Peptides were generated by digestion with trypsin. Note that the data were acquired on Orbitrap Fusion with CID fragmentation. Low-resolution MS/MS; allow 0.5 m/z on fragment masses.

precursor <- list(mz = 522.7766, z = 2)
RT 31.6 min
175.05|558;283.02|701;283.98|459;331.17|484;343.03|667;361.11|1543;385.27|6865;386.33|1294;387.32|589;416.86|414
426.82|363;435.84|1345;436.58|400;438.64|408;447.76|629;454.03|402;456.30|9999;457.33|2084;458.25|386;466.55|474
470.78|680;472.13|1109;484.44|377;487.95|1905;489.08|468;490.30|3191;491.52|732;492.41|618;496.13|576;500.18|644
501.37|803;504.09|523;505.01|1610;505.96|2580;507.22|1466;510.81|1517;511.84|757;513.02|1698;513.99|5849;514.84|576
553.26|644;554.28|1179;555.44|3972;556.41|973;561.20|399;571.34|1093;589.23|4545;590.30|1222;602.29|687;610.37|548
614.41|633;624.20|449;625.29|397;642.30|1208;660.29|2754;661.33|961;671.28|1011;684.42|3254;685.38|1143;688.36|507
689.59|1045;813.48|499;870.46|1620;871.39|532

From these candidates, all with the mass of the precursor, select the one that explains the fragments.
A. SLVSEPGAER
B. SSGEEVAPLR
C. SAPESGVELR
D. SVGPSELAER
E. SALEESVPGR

Option: B; peptide: SSGEEVAPLR. Matching b and y ions: 3 for A, 13 for B, 7 for C, 3 for D and 5 for E.

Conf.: 99%
Peak labels:
456.30 → y4
385.27 → y3
513.99 → p-18^2
589.23 → b6
555.44 → y5
684.42 → y6
490.30 → b5
660.29 → b7
457.33 → y4 isotope
870.46 → y8 or b9
361.11 → b4
435.84 → y8^2
386.33 → y3 isotope
590.30 → b6 isotope
642.30 → b7-18
685.38 → y6 isotope
472.13 → b5-18
571.34 → b6-18
556.41 → y5 isotope
661.33 → b7 isotope
813.48 → y7